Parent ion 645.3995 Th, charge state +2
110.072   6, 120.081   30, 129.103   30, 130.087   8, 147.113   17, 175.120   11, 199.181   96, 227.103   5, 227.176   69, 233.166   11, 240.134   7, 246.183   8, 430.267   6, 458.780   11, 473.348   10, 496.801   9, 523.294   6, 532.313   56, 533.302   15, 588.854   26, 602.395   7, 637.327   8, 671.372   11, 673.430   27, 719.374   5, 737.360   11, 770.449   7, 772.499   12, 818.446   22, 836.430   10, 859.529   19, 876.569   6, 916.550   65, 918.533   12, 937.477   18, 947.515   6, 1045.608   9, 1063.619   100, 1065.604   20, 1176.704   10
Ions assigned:
| m/z | ion |
|---|---|
| 120.081 | immonium F |
| 129.103 | y1-H2O+ |
| 130.087 | y1-NH3+ |
| 147.113 | y1+ |
| 199.181 | a2+ |
| 227.176 | b2+ |
| 246.183 | y2+ |
| 430.267 | y8++ |
| 458.780 | y9++ |
| 473.348 | y4+ |
| 532.313 | y10++ |
| 588.854 | y11++ |
| 602.395 | y5+ |
| 673.430 | y6+ |
| 772.499 | y7+ |
| 859.529 | y8+ |
| 916.550 | y9+ |
| 1045.608 | y10-H2O+ |
| 1063.619 | y10+ |
| 1176.704 | y11+ |
Plausible peptides: {"ILFGSVAEKVVK": "99%"}
Mods: none
Molecular formula: C61H104N14O16
Calculated monoisotopic mass: 1288.7755 Da
Intensity explained: 75%
Bonds covered: 10 of 11
Protein match: Universal stress protein (DVU_1030, Q72D99)
Residues: 123-134
Organism: Nitratidesulfovibrio vulgaris
Precursor neutral mass: 1288.784 Da
Residues whose order the peaks leave open: K9-V10

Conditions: The study's record names Nitratidesulfovibrio vulgaris str. Hildenborough and Methanococcus maripaludis S2. Sample details: material: whole cells; medium: CCMA medium, anaerobic, 37 °C; time: stationary phase. The protease used was trypsin. Recorded with HCD fragmentation (instrument: Orbitrap Exploris 480).